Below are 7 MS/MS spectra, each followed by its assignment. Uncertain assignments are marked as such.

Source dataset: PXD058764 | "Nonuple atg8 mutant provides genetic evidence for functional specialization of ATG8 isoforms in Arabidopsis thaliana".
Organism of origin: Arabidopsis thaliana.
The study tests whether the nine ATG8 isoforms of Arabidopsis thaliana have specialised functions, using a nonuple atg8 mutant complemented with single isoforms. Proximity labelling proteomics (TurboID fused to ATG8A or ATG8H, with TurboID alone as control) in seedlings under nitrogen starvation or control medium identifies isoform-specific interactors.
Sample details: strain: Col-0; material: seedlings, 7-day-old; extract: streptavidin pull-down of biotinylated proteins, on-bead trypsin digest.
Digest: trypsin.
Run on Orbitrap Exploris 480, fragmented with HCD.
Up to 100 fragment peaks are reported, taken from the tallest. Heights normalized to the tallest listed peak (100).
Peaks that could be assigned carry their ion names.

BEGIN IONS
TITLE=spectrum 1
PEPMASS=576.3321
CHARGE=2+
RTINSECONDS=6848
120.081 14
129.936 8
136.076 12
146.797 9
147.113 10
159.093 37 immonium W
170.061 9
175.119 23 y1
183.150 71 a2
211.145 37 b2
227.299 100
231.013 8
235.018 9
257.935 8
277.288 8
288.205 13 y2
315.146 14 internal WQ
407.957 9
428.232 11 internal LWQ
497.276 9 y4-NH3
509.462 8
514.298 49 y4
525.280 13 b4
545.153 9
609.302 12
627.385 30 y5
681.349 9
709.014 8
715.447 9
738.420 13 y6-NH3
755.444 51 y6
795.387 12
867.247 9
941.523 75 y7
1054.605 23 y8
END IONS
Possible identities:
- PLWQIPEIR 50%
- PLWQIPELR 50%
I/L variants: identical fragment masses.

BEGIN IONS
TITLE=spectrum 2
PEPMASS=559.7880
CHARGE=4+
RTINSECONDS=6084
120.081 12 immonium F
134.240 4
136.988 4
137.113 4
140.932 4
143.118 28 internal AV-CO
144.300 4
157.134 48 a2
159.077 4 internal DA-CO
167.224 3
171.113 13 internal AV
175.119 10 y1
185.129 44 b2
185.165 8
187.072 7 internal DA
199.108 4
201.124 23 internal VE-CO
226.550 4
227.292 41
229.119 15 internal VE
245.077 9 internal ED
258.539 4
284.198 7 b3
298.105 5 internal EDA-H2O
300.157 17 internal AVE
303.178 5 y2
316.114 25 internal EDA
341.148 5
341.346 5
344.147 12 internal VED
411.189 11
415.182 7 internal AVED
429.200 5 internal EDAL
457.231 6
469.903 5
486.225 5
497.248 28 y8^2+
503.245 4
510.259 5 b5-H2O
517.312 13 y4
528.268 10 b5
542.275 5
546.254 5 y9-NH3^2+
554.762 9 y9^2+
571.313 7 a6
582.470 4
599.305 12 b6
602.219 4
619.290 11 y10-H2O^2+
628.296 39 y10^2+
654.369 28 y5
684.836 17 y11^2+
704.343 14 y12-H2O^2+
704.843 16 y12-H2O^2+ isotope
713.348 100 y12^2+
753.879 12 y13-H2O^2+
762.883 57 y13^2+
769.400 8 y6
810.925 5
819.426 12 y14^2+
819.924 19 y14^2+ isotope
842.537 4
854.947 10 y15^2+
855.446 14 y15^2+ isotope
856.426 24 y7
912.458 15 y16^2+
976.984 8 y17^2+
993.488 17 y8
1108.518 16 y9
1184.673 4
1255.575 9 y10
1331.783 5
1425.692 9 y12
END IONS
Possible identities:
- LAVEDALVGLFDHSDHTLQR 99%
Formula: C98H154N28O32
Monoisotopic mass: 2235.1284 Da
Precursor error: -2.5 ppm
Intensity explained: 84%
Bond coverage: 17 of 19
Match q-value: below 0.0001

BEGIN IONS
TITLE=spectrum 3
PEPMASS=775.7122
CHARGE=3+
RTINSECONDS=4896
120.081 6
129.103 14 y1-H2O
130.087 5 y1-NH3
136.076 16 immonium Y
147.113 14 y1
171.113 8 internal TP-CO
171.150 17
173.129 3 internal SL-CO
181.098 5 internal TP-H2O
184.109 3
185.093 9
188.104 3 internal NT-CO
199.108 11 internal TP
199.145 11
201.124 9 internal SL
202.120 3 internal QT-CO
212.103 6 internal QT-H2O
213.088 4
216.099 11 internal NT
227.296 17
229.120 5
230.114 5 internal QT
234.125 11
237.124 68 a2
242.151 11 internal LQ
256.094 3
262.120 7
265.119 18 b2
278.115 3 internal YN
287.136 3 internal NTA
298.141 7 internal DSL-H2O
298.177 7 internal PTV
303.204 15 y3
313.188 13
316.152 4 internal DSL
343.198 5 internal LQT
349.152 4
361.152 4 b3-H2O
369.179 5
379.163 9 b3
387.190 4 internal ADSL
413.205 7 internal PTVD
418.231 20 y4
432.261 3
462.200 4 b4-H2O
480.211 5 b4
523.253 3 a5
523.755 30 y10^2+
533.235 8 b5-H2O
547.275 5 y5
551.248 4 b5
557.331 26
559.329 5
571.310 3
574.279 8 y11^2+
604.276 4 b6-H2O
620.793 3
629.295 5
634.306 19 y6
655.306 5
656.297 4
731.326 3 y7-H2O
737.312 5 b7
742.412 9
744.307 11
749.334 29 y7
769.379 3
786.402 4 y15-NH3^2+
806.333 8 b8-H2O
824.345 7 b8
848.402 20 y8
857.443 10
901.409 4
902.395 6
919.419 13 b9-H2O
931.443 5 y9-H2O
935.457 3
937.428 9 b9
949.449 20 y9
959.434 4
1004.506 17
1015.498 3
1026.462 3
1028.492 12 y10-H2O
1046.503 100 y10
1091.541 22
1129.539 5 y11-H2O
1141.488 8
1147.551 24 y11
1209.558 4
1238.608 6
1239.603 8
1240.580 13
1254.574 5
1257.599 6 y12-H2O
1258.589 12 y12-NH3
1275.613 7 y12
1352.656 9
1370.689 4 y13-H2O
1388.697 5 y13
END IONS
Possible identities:
- TYNTAADSLLQTPTVDSEN[Deamidated]GVK 90%
Formula: C98H157N25O40
Monoisotopic mass: 2324.1020 Da
Precursor error: +5.5 ppm
Intensity explained: 68%
Bond coverage: 18 of 21
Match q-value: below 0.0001

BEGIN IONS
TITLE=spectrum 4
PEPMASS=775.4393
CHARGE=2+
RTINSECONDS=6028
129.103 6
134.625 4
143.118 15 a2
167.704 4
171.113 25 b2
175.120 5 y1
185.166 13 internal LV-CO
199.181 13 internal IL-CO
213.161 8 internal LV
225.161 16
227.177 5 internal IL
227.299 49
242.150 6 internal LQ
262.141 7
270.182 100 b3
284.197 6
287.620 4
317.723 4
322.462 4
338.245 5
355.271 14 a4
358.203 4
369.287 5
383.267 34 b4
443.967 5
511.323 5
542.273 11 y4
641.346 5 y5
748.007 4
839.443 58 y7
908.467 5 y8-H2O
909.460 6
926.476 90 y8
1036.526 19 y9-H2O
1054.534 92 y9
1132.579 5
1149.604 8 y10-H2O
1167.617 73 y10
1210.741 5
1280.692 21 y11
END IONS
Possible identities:
- GLVILQSPTVGYFR 99%
Formula: C73H116N18O19
Monoisotopic mass: 1548.8664 Da
Precursor error: -1.5 ppm
Intensity explained: 81%
Bond coverage: 9 of 13
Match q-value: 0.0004

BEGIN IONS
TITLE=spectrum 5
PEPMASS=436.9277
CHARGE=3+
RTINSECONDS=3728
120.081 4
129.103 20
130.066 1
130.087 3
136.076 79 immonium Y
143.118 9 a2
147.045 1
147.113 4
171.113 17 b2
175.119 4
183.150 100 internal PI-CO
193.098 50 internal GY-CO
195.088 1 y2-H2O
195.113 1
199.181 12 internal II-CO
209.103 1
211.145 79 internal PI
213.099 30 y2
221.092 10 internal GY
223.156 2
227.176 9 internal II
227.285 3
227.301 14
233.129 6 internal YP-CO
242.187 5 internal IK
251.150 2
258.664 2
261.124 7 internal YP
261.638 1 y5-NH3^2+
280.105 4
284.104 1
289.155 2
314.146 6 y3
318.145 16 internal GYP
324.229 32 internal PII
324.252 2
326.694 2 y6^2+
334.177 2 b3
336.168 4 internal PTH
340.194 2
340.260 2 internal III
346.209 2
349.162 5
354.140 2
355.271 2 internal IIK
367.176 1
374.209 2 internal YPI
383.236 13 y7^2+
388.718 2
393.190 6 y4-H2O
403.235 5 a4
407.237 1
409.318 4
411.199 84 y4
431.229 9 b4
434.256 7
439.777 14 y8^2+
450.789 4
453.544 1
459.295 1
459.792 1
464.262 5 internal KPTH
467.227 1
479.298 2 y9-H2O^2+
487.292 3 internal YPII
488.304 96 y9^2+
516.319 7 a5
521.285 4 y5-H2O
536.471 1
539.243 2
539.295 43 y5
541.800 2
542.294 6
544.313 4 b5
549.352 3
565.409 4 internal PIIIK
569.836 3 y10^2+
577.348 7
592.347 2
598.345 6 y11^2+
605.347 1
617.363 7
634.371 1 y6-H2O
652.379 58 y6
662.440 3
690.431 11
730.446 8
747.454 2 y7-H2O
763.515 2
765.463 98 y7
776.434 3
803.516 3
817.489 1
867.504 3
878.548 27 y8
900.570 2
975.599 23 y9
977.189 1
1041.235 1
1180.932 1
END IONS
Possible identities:
- IGYPIIIKPTHG 99%
Formula: C63H101N15O15
Monoisotopic mass: 1307.7602 Da
Precursor error: +0.8 ppm
Intensity explained: 85%
Bond coverage: 10 of 11
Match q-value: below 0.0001

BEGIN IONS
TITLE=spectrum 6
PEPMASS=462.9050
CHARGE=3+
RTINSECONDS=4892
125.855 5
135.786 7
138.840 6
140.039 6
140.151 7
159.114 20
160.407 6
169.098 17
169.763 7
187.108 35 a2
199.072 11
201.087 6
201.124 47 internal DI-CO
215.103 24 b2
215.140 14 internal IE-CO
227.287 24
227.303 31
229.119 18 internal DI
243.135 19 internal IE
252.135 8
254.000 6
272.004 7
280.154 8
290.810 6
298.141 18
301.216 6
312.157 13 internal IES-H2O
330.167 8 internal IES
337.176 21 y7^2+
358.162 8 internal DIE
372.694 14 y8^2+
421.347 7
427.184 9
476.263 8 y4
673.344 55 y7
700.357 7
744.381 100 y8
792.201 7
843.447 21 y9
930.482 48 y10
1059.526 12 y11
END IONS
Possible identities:
- VDIESVAGT[Dehydrated]GPFGR 85%
- other 15%
Formula: C61H95N17O20
Monoisotopic mass: 1385.6939 Da
Precursor error: -0.5 ppm
Intensity explained: 66%
Bond coverage: 7 of 13
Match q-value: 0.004

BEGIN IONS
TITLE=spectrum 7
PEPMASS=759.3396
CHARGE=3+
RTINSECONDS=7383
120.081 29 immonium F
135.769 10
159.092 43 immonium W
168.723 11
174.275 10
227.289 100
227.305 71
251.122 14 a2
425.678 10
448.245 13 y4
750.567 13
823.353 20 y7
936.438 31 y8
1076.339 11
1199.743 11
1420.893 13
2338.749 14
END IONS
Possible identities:
- MFSDFPGTWNGVLEDMSDVK with an M+1 precursor 55%
- other 45%